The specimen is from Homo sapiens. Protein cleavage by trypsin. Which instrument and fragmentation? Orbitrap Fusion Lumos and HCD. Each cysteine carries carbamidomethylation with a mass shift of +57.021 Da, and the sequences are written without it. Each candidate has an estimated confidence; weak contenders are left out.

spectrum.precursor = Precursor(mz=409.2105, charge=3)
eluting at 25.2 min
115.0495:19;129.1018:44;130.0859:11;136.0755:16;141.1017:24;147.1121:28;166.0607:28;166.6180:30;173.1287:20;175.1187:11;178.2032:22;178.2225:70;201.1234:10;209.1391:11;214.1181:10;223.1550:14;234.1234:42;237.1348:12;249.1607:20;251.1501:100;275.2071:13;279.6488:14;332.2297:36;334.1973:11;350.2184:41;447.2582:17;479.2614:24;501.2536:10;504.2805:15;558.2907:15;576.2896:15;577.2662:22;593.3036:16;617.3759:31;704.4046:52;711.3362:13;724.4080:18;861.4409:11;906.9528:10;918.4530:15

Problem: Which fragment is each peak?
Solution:
y(1)+	147.1121
y(3)+	504.2805
b(2)+	251.1501
b(3)+	350.2184
b(4)+	479.2614
b(5)+	593.3036
y(1)-H2O+	129.1018
y(1)-NH3+	130.0859
a(2)+	223.1550

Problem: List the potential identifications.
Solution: LHVENEDK[+114.0429]K
How sure: 99%